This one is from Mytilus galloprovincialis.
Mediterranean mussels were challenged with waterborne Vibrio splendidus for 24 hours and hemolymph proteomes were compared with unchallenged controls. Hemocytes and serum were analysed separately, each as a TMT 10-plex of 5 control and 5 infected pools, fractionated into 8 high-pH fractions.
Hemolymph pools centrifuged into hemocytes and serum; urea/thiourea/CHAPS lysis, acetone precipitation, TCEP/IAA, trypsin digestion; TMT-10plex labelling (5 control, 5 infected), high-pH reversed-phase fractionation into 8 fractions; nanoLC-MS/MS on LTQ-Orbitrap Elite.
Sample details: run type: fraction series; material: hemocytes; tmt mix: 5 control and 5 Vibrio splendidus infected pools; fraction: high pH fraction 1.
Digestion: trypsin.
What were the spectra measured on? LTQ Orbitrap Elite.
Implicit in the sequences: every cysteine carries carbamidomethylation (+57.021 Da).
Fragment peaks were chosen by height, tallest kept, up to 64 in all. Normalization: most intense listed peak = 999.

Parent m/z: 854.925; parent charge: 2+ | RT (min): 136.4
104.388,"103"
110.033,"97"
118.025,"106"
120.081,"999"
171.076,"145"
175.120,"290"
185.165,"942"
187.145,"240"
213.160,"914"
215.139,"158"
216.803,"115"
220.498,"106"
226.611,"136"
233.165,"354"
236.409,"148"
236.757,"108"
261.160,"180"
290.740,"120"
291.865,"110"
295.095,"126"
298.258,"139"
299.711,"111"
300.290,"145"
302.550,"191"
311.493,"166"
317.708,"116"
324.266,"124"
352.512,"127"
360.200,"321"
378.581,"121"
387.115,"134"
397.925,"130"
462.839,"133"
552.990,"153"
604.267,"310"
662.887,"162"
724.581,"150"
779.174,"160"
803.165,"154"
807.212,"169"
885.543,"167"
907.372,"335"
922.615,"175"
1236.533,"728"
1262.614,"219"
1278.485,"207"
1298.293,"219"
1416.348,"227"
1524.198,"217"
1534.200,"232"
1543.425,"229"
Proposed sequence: VLFITLDTSDEDNAR (90%)
Elemental formula: C73H117N19O28
Theoretical neutral mass: 1707.8315 Da
Matched intensity: 49%
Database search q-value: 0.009
Stretches of unproven order: V1-L2, F3-I4, T5-D7, T8-D10, E11-D12, N13-A14
Peaks accounted for: immonium F = 120.081; y1 = 175.120; a2 = 185.165; internal-IT-28 = 187.145; b2 = 213.160; internal-IT = 215.139; internal-LF-28 = 233.165; internal-LF = 261.160; y3 = 360.200; y5 = 604.267; y8 = 907.372; y11 = 1236.533